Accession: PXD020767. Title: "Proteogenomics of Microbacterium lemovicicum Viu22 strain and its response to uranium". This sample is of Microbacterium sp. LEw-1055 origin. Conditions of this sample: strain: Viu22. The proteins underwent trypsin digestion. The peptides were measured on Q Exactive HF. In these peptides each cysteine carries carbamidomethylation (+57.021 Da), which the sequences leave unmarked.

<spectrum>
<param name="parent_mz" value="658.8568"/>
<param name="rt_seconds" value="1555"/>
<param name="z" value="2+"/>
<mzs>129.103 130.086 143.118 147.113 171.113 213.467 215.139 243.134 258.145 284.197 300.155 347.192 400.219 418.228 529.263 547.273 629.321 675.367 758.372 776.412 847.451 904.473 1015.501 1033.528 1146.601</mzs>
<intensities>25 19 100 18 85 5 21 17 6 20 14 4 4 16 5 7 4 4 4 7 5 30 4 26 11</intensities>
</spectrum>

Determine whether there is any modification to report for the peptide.
No modification to report.

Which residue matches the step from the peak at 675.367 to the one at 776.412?
A difference of 101.045 is observed; it matches threonine (T), residue mass 101.048.

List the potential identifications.
AVLEGATKEAAEK 0.99

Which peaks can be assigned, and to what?
y1-H2O 129.103, y1-NH3 130.086, a2 143.118, y1 147.113, b2 171.113, LE-CO internal 215.139, LE internal 243.134, y2-H2O 258.145, b3 284.197, LEG internal 300.155, y3 347.192, y4-H2O 400.219, y4 418.228, y5-H2O 529.263, y5 547.273, y6 675.367, y7 776.412, y8 847.451, y9 904.473, y10-H2O 1015.501, y11 1146.601

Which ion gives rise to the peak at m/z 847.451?
Ion y8 is the peak at m/z 847.451: the last 8 residues (ATKEAAEK), charge 1+.

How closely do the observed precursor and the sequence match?
Since the calculated m/z is 658.8564, the error works out to +0.5 ppm.

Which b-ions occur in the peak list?
b2 and b3.